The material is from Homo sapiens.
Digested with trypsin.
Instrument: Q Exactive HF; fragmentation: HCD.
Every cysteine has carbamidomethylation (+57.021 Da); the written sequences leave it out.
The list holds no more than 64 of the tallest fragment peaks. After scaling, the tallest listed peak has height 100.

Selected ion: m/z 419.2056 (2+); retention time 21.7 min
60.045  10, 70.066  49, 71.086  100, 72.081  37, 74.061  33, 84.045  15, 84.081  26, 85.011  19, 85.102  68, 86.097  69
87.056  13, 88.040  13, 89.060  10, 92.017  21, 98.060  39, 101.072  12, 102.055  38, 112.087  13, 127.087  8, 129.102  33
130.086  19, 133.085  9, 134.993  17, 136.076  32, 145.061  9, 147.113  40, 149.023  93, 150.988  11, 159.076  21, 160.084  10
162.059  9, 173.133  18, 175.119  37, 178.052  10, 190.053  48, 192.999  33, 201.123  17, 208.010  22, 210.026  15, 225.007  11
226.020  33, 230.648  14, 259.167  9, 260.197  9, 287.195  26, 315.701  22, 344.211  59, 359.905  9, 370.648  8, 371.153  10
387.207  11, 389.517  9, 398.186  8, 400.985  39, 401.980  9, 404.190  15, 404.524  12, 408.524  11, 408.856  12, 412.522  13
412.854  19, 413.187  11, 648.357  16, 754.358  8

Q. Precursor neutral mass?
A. A neutral mass of 836.397 Da follows from (m/z − 1.00728) × 2.

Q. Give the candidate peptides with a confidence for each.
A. (ac)-M(ox)ETSALK
ID confidence: 0.95

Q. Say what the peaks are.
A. y1 147.113, y2 260.197, y6 648.357, b1 190.053, y1-H2O 129.102, y1-NH3 130.086, y4-NH3²⁺ 201.123, a1 162.059, precursor-CH4SO²⁺ 387.207, imm(S) 60.045, imm(T) 74.061, imm(E-H2O) 84.045, imm(K-NH3) 84.081, imm(L/I) 86.097, imm(E) 102.055

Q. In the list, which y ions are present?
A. y1, y2 and y6.